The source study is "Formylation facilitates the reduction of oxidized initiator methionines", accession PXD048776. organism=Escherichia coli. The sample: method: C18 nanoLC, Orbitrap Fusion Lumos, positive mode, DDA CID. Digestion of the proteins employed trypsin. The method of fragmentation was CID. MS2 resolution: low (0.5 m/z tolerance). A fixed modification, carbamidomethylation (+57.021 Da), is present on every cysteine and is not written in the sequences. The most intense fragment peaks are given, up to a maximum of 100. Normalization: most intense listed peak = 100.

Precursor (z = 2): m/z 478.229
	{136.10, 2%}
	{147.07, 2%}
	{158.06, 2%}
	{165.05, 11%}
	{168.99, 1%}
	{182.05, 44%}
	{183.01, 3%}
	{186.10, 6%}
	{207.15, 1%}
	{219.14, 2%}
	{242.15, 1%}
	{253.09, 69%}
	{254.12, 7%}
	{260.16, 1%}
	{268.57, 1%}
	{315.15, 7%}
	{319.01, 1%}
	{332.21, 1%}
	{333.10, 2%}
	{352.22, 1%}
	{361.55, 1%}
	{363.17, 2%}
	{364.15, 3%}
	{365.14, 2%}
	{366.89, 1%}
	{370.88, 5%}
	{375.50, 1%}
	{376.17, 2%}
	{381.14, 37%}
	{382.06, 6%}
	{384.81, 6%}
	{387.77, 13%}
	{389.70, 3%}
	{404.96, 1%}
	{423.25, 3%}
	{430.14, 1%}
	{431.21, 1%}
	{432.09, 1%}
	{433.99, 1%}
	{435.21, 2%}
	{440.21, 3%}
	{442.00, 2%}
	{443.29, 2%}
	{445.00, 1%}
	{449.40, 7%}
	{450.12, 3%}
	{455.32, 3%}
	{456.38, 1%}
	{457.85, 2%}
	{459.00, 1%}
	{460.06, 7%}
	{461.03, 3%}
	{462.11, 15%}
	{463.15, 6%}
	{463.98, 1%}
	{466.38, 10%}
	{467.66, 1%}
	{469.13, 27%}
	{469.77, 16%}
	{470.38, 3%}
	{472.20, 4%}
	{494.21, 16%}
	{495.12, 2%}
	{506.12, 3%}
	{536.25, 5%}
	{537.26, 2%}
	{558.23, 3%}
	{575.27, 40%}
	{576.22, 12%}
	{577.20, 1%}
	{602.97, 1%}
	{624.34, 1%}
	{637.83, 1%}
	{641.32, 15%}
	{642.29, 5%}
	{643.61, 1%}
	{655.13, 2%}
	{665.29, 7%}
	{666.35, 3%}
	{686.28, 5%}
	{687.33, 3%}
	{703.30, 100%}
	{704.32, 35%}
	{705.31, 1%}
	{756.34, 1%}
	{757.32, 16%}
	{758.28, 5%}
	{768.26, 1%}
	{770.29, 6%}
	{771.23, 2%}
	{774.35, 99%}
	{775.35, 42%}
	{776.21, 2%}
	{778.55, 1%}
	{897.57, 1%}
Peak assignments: 182.05 [y1 +Y], 253.09 [y2 +A], 381.14 [y3 +Q], 494.21 [y4 +L], 641.32 [y5 +F], 770.29 [y6 +E], 186.10 [b2 +NA], 315.15 [b3 +E], 462.11 [b4 +F], 575.27 [b5 +L], 703.30 [b6 +Q], 774.35 [b7 +A], 165.05 [y1-NH3], 364.15 [y3-NH3], 558.23 [b5-NH3], 686.28 [b6-NH3], 757.32 [b7-NH3], 469.13 [parent-H2O^2], 136.10 [immonium Y], 382.06 [y3 iso1], 463.15 [b4 iso1], 495.12 [y4 iso1], 576.22 [b5 iso1], 642.29 [y5 iso1], 687.33 [b6-NH3 iso1], 704.32 [b6 iso1], 758.28 [b7-NH3 iso1], 771.23 [y6 iso1], 775.35 [b7 iso1]
Possible identities:
- NAEFLQAY: 99%
Modified residues: none; Chemical formula: C44H62N10O14; Intensity explained: 78%; Bond coverage: 6 of 7; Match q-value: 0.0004; Source protein: Thiol peroxidase (tpx, P0A864); Protein positions: 111-118; Observed mass: 954.443 Da; Order not shown by the fragments: N1-A2